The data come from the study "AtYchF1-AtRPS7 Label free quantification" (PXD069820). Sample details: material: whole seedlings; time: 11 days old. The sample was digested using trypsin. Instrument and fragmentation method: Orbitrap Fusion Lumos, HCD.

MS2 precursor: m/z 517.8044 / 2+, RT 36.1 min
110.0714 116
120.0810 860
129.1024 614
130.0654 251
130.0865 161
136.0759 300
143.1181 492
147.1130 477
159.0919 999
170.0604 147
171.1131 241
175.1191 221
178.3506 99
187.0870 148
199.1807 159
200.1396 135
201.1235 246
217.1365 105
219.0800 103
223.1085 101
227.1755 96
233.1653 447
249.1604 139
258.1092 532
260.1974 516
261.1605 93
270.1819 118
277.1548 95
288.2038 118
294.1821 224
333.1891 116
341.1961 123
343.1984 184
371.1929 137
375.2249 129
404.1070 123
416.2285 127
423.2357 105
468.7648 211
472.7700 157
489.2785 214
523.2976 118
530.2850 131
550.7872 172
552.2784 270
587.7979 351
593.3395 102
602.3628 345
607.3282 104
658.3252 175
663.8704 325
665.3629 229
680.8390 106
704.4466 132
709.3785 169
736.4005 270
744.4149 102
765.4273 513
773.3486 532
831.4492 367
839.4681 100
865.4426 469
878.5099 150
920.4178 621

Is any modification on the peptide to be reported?
No modifications to list.

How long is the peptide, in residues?
It contains 9 residues.

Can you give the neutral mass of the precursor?
1033.594 Da, where the mass equals 2 times (m/z − 1.00728).

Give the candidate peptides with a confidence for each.
- GVIYLSNIR [99%]

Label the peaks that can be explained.
175.1191 → y1
288.2038 → y2
489.2785 → y4
602.3628 → y5
765.4273 → y6
878.5099 → y7
270.1819 → b3
129.1024 → a2
136.0759 → imm. Y